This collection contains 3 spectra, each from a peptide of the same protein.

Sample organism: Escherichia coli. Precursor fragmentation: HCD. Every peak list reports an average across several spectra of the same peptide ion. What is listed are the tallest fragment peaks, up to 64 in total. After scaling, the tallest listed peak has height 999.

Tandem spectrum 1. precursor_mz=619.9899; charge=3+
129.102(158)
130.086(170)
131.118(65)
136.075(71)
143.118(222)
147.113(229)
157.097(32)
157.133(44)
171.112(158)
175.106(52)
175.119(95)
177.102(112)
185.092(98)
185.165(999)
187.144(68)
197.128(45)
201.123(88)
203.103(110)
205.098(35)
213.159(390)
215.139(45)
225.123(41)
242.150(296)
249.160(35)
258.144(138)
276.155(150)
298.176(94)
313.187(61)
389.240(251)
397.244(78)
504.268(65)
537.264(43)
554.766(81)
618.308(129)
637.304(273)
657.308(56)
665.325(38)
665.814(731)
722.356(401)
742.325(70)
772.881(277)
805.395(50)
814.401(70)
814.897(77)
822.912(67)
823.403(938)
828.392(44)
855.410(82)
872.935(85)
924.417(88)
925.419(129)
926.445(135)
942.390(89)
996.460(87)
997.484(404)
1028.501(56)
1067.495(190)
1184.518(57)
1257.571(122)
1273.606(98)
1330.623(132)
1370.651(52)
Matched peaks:
- 185.165: a2
- 823.403: y15^2
- 665.814: y12^2
- 722.356: y13^2
- 213.159: b2
- 772.881: y14^2
- 637.304: y11^2
- 389.240: y3
- 147.113: y1
- 143.118: internal LG-28
- 130.086: y1-17
- 129.102: y1-18
- 171.112: internal LG
- 276.155: y2
- 258.144: y2-18
- 1330.623: y12
- 618.308: y5
- 203.103: internal TT
- 185.092: internal TT-18
- 1273.606: y11
- 201.123: internal VT
- 872.935: y16^2
- 397.244: b4-18
- 814.897: y15-17^2
- 814.401: y15-18^2
- 187.144: internal TL-28
- 504.268: y4
- 657.308: y12-17^2
- 175.106: internal TT-28
- 197.128: internal TL-18
- 215.139: internal TL
Best match: IVTTLGPATDRDNN(deam)LEK 0.90 or IVTTLGPATDRDN(deam)NLEK 0.10
The doubt is over which residue is modified.

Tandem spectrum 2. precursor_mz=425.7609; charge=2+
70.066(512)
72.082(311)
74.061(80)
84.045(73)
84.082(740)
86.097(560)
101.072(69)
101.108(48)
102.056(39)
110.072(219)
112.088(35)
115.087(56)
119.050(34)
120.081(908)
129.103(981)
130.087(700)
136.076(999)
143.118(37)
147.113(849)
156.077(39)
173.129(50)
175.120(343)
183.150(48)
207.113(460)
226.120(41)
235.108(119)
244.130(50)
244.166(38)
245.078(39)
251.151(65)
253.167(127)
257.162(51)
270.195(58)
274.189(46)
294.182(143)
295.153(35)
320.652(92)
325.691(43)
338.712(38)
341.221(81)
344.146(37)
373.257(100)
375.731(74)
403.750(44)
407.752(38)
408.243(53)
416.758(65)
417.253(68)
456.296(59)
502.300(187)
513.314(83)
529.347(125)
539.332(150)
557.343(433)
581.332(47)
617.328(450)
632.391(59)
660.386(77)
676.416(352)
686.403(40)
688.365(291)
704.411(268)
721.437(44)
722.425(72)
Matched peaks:
- 129.103: y1-18
- 120.081: immonium F
- 147.113: y1
- 84.082: immonium K-17
- 130.087: y1-17
- 86.097: immonium L/I
- 557.343: b5
- 676.416: a6
- 72.082: immonium V
- 704.411: b6
- 539.332: b5-18
- 294.182: y2
- 253.167: b2-17
- 529.347: a5
- 74.061: immonium T
- 417.253: p-17^2
- 416.758: p-18^2
- 456.296: b4
- 270.195: b2
- 101.108: immonium K
- 581.332: y5
- 686.403: b6-18
- 112.088: immonium R-17
Best match: IRVSTFK 0.98

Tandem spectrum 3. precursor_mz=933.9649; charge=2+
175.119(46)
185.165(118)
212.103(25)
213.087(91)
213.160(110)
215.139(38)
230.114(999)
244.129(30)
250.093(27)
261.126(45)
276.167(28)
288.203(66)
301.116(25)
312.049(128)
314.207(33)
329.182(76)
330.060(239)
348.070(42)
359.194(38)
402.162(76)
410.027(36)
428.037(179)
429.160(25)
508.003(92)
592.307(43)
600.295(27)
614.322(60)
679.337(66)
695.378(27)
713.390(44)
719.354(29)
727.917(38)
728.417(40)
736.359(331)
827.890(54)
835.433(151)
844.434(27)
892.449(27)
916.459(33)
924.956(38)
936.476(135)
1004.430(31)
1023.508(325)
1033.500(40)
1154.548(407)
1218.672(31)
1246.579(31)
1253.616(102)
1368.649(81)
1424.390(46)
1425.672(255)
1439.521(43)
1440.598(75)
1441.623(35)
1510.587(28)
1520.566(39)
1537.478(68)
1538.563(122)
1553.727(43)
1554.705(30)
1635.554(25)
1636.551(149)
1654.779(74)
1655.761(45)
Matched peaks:
- 230.114: internal TQ
- 1154.548: y11
- 736.359: y7
- 1023.508: y10
- 1425.672: y14
- 835.433: y8
- 936.476: y9
- 185.165: a2
- 213.160: b2
- 1253.616: y12
- 1368.649: y13
- 329.182: internal VTQ
- 402.162: internal TQGD
- 1654.779: y16
- 679.337: y6
- 827.890: y16^2
- 175.119: y1
- 1655.761: y16 isotope
- 713.390: b7
- 592.307: y5
- 1553.727: y15
- 924.956: p-18^2
- 314.207: b3
- 1554.705: y15 isotope
- 244.129: internal VGS
- 276.167: y2
- 695.378: b7-18
- 212.103: internal TQ-18
- 301.116: internal QGD
Best match: IVTQGDVMSTVGSTNTTR 0.99

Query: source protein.
Pyruvate kinase II (pykA, P21599).

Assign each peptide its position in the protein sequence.
IVTTLGPATDRDNNLEK (10-26), IRVSTFK (76-82), IVTQGDVMSTVGSTNTTR (458-475).

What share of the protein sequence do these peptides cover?
Coverage by residue: 42 of 480 (9%).